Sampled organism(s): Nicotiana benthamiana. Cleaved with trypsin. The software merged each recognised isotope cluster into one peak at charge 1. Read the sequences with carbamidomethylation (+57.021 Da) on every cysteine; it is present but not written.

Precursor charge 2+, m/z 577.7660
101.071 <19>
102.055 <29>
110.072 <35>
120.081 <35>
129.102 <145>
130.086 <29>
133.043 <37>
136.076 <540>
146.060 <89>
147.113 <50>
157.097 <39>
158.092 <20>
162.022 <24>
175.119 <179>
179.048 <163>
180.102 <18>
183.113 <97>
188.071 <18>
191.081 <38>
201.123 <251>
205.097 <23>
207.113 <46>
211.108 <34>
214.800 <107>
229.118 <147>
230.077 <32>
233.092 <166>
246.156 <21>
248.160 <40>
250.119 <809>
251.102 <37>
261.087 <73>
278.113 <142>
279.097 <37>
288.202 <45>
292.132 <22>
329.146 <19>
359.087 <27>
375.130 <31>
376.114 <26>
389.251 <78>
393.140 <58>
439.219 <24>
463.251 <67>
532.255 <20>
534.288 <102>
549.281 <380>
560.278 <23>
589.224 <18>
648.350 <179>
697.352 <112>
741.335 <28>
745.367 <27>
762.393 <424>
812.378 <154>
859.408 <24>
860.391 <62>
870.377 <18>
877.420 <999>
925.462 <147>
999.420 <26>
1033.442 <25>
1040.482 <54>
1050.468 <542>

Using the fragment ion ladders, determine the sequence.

Taking the precursor at m/z 577.7660 with its charge of 2+, we get a neutral mass of 1153.517 Da.

Reading the y ions from the C-terminus, with water plus a proton (19.018) as the start:
y1 175.119: +156.101 = R
y2 288.202: +113.083 = L/I
y3 389.251: +101.049 = T
y4 549.281: +160.030 = C(+57.02)
y5 648.350: +99.069 = V
y6 762.393: +114.043 = N
y7 877.420: +115.027 = D
y8 1040.482: +163.062 = Y
Taking the last y ion from MH+ leaves 114.04 = N

b ions: N-terminus first, starting mass one proton (1.007):
b2 278.113: +277.106 = possibly N + Y
b3 393.140: +115.027 = D

Calculated mass 1153.519 Da; matched peptide NYDNVCTLR. Note that the steps do not separate L from I.

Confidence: 99%
Ion assignments: 175.12 y1; 288.20 y2; 389.25 y3; 549.28 y4; 648.35 y5; 762.39 y6; 877.42 y7; 1040.48 y8; 278.11 b2; 393.14 b3; 158.09 y1-NH3; 532.26 y4-NH3; 745.37 y6-NH3; 859.41 y7-H2O; 860.39 y7-NH3; 261.09 b2-NH3; 375.13 b3-H2O; 376.11 b3-NH3; 589.22 b5-NH3; 250.12 a2; 230.08 int(DN); 251.10 int(YD-CO); 279.10 int(YD); 329.15 int(DNV); 133.04 immonium C(cam); 136.08 immonium Y